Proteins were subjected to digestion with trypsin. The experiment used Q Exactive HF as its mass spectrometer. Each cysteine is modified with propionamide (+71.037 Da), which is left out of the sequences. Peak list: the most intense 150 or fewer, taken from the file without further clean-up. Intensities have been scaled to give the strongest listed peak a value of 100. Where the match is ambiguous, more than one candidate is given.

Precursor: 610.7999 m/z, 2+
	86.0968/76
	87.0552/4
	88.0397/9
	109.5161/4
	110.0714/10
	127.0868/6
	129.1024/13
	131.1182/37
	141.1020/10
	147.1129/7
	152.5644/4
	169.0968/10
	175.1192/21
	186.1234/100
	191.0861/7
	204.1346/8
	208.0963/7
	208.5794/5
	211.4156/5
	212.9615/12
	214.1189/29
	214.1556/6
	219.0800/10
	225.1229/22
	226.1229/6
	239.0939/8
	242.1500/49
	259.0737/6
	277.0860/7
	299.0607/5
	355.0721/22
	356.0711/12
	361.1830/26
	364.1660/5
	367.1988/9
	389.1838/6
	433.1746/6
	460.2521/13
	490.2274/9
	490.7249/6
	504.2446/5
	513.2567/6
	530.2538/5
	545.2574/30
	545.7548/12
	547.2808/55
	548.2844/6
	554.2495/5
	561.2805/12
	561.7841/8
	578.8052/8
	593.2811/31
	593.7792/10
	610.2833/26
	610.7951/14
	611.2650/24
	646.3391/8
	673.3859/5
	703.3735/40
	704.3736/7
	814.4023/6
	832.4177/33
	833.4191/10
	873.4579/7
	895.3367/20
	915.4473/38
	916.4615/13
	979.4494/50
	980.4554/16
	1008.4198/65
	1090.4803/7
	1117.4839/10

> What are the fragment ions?
175.1192: y1; 361.1830: y3; 460.2521: y4; 547.2808: y5; 703.3735: y7; 832.4177: y8; 979.4494: y9; 490.2274: y9++; 554.2495: y10++; 242.1500: b2; 389.1838: b3; 530.2538: y5-NH3; 814.4023: y8-H2O; 915.4473: y9-CH4SO; 1090.4803: y10-NH3; 545.2574: y10-H2O++; 225.1229: b2-NH3; 214.1556: a2; 578.8052: precursor-CH4SO++; 259.0737: internal-M[Oxidation]E-H2O; 277.0860: internal-M[Oxidation]E; 433.1746: internal-M[Oxidation]EGV; 86.0968: imm(L/I); 490.7249: y9++ isotope; 545.7548: y10-H2O++ isotope; 548.2844: y5 isotope; 704.3736: y7 isotope; 833.4191: y8 isotope; 980.4554: y9 isotope

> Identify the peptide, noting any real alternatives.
{"LQM[Oxidation]EGVSVGER": "99%"}